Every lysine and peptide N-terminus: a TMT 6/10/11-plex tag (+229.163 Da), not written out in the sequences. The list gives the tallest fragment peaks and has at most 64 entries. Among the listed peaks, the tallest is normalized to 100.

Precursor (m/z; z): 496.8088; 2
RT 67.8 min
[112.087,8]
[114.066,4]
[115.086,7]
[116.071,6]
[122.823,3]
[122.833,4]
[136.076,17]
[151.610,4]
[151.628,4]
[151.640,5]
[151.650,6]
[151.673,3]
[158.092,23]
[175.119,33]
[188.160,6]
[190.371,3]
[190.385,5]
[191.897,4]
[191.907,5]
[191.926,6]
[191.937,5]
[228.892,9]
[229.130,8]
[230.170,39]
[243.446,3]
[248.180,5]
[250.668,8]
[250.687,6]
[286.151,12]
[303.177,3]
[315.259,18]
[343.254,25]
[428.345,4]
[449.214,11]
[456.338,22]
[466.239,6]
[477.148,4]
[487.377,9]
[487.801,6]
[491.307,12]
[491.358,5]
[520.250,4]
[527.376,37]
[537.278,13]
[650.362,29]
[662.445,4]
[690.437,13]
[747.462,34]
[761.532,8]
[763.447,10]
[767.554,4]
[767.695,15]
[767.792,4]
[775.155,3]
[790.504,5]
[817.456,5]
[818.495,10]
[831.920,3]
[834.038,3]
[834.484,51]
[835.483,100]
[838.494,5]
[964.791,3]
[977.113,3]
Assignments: y1 +R at 175.119, y3 +GA at 303.177, y4 +Y at 466.239, y5 +A at 537.278, y6 +I at 650.362, b1 +I at 343.254, b2 +I at 456.338, b3 +A at 527.376, b4 +Y at 690.437, b5 +G at 747.462, b6 +A at 818.495, y1-NH3 at 158.092, y2-NH3 at 229.130, y3-NH3 at 286.151, y4-NH3 at 449.214, y5-NH3 at 520.250, a1 at 315.259, a2 at 428.345, a4 at 662.445, a6 at 790.504, parent-H2O++ at 487.801, R-NH3 immonium at 112.087, Y immonium at 136.076, tag ion at 230.170
Likeliest peptide: IIAYGAR, 0.99
PTMs: only the fixed ones
Elemental formula: C43[13C]4H78N11[15N]O11
Error: +1.3 ppm
Matched intensity: 52%
Bond coverage: 6 of 6
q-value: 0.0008
Residues the ladder does not order: none

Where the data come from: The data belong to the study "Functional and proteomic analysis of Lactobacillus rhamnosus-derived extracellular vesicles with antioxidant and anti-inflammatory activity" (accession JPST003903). Derived from Lacticaseibacillus rhamnosus. Conditions of this sample: strain: BS-Pro-8 (KCTC 15876BP); material: bacterial vesicles (extracellular vesicles and cell-derived vesicles, pooled); method: TMT 6-plex, nano-LC C18, Orbitrap Exploris 480; tmt channels: extracellular vesicles and cell-derived vesicles. enzyme=trypsin. The data were collected using HCD fragmentation.